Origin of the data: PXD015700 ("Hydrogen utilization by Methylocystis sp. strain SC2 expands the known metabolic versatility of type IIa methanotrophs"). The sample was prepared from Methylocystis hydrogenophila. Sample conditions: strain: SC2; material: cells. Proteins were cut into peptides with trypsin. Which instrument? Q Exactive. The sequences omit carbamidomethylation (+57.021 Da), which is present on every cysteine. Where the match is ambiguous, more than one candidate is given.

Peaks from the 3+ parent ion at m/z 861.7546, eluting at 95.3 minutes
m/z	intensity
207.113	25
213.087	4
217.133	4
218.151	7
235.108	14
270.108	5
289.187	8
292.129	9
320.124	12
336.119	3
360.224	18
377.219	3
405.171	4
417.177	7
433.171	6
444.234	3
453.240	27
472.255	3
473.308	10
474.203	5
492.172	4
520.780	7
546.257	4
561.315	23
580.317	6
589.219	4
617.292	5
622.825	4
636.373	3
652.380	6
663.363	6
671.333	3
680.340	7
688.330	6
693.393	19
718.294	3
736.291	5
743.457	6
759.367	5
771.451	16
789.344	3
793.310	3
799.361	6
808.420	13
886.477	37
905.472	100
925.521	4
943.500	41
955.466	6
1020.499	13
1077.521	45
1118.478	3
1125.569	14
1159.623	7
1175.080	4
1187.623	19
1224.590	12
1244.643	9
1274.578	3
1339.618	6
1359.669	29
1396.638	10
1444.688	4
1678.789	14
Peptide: AYGLRPIDGPFGDFGDPDGYIAAAK
Confidence: 99%
Formula: C119H171N29O36
Calculated mass: 2582.2442 Da
Mass error: -0.8 ppm
Bonds covered: 20 of 24
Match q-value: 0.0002
Neutral mass: 2582.242 Da
Order taken from the database: A1-Y2, L4-R5, P6-I7, A24-K25
Annotation:
207.113	25	a2
213.087	4	int(DP)
217.133	4	none
218.151	7	y2
235.108	14	b2
270.108	5	int(DGP)
289.187	8	y3
292.129	9	b3
320.124	12	int(FGD)
336.119	3	int(DGY)
360.224	18	y4
377.219	3	none
405.171	4	none
417.177	7	int(DGPF)
433.171	6	int(PDGY)
444.234	3	y9-H2O^2
453.240	27	y9^2
472.255	3	b9^2
473.308	10	y5
474.203	5	none
492.172	4	none
520.780	7	b10^2
546.257	4	int(PDGYI)
561.315	23	b5
580.317	6	none
589.219	4	none
617.292	5	int(PDGYIA)
622.825	4	b12^2
636.373	3	y6
652.380	6	none
663.363	6	none
671.333	3	b13-H2O^2
680.340	7	b13^2
688.330	6	none
693.393	19	y7
718.294	3	none
736.291	5	none
743.457	6	a7
759.367	5	none
771.451	16	b7
789.344	3	none
793.310	3	none
799.361	6	none
808.420	13	y8
886.477	37	b8
905.472	100	y9
925.521	4	none
943.500	41	b9
955.466	6	none
1020.499	13	y10
1077.521	45	y11
1118.478	3	none
1125.569	14	none
1159.623	7	a11
1175.080	4	y23^2
1187.623	19	b11
1224.590	12	y12
1244.643	9	b12
1274.578	3	none
1339.618	6	y13
1359.669	29	b13
1396.638	10	y14
1444.688	4	none
1678.789	14	b16